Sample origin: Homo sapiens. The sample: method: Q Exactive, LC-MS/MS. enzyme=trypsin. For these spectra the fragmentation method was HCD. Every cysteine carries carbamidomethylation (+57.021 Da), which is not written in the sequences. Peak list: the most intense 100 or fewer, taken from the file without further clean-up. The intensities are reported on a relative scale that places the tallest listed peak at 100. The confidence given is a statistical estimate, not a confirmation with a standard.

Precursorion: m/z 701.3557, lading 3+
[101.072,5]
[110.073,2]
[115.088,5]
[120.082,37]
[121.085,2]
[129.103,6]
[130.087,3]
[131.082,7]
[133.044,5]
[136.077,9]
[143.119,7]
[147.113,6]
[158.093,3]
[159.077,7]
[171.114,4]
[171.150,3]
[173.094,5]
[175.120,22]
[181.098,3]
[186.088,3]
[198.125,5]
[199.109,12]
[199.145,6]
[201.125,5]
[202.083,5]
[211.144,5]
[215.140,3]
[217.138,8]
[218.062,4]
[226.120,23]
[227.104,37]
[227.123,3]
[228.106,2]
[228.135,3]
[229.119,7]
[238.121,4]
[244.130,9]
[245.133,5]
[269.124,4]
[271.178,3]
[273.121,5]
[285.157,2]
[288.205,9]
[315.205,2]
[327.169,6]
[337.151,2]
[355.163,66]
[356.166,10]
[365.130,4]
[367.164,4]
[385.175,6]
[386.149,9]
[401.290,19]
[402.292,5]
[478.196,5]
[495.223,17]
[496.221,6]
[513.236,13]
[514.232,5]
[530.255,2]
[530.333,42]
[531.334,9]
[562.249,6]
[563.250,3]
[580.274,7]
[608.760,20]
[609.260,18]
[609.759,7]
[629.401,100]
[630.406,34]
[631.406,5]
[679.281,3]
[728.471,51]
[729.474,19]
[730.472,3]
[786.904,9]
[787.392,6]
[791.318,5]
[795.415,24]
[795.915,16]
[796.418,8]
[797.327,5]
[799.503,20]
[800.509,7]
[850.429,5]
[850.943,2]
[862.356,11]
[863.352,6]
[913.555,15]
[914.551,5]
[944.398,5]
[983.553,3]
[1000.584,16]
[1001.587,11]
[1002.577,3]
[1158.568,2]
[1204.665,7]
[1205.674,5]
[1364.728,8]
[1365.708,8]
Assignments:
- 175.120: y(1)
- 288.205: y(2)
- 401.290: y(3)
- 530.333: y(4)
- 629.401: y(5)
- 315.205: y(5)^2+
- 728.471: y(6)
- 799.503: y(7)
- 913.555: y(8)
- 1000.584: y(9)
- 1204.665: y(11)
- 795.415: y(14)^2+
- 159.077: b(2)
- 385.175: b(4)
- 513.236: b(5)
- 158.093: y(1)-17
- 271.178: y(2)-17
- 983.553: y(9)-17
- 786.904: y(14)-17^2+
- 238.121: b(3)-18
- 367.164: b(4)-18
- 495.223: b(5)-18
- 131.082: a(2)
- 228.135: a(3)
- 143.119: AV-28 internal
- 171.114: AV internal
- 171.150: VV-28 internal
- 181.098: TP-18 internal
- 186.088: NA internal
- 198.125: QP-28 internal
- 199.109: TP internal
- 199.145: VV internal
- 201.125: VQ(deam)-28 internal
- 202.083: SN internal
- 218.062: CG internal
- 226.120: QP internal
- 227.104: PE internal
- 229.119: VQ(deam) internal
- 273.121: SNA internal
- 285.157: NAV internal
- 337.151: PEQ-18 internal
- 355.163: PEQ internal
- 365.130: CGF internal
- 386.149: PQC internal
- 580.274: PEQPQ internal
- 101.072: imm. Q
- 120.082: imm. F
- 133.044: imm. C(cam)
- 121.085: imm. F iso1
- 227.123: QP internal iso1
- 228.106: PE internal iso1
- 356.166: PEQ internal iso1
- 402.292: y(3) iso1
- 531.334: y(4) iso1
- 630.406: y(5) iso1
- 631.406: y(5) iso2
- 729.474: y(6) iso1
- 730.472: y(6) iso2
- 795.915: y(14)^2+ iso1
- 796.418: y(14)^2+ iso2
- 800.509: y(7) iso1
- 914.551: y(8) iso1
- 1001.587: y(9) iso1
- 1205.674: y(11) iso1
Peptide call: GTPEQPQCGFSNAVVQ(deam)ILR
Confidence: almost certain
Modified residues: deamidation on Q16
Theoretical neutral mass: 2101.0262 Da
Precursor mass error: +9.0 ppm
Intensity explained: 79%
Bond coverage: 13 of 18
Source protein: Glutaredoxin-related protein 5, mitochondrial (GLRX5, Q86SX6)
Taxon: Homo sapiens
Neutral mass: 2101.045 Da
Order taken from the database: G1-T2, P3-E4, P6-C8, G9-F10